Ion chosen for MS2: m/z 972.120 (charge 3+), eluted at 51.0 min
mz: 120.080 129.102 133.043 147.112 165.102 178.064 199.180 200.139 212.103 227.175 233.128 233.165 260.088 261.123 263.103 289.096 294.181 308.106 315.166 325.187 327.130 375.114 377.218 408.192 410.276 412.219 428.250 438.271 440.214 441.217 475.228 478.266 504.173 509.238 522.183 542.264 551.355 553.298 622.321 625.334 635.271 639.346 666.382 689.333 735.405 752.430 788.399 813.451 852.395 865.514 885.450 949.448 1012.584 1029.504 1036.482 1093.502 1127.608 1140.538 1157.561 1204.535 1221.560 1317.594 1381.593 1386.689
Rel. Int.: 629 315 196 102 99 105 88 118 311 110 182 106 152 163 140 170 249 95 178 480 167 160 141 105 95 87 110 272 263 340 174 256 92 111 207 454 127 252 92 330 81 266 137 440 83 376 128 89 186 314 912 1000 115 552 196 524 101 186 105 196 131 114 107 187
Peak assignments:
y_1 147.112
y_2 294.181
y_3 441.217
y_4 542.264
y_5 689.333
y_6 852.395
y_7 949.448
y_7++ 475.228
y_8 1036.482
y_9 1093.502
y_10 1221.560
y_11 1381.593
b_2 200.139
b_3 315.166
b_4 412.219
b_6 639.346
b_7 752.430
b_8 865.514
b_9 1012.584
b_10 1127.608
b_13 1386.689
y_1-H2O 129.102
y_3-CH4SO 377.218
y_4-CH4SO 478.266
y_5-CH4SO 625.334
y_6-CH4SO 788.399
y_7-CH4SO 885.450
y_9-CH4SO 1029.504
y_10-CH4SO 1157.561
y_10-NH3 1204.535
y_11-CH4SO 1317.594
b_5-NH3 509.238
b_6-NH3 622.321
b_7-NH3 735.405
internal LL-CO 199.180
internal PN 212.103
internal LL 227.175
internal PY-CO 233.128
internal DSG 260.088
internal PY 261.123
internal FD 263.103
internal C(cam)Q 289.096
internal FC(cam) 308.106
internal PNL 325.187
internal DPN 327.130
internal DSGD 375.114
internal PYF 408.192
internal PNLL 438.271
internal DPNL 440.214
internal PNLLL 551.355
imm F 120.080
imm C(cam) 133.043
Proposed sequence: AKDPNLLLFDSGDFC(cam)QGSPYFTM(ox)FK (confidence 99%)
PTMs: carbamidomethylation on C15 and oxidation on M23
Molecular formula: C133H192N30O40S2
Cleavages seen: 20 of 24
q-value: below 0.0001
Order not shown by the fragments: A1-K2, N5-L6, S11-D13

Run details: Sample source (organism): Prevotella intermedia ATCC 25611 = DSM 20706. Sample conditions: strain: ATCC 25611; medium: brain-heart infusion and tryptic soy broth with hemin, vitamin K and cysteine; time: 24 h growth. The protein sample was treated with trypsin for digestion. The mass spectrometer used for acquisition was Orbitrap Fusion Lumos.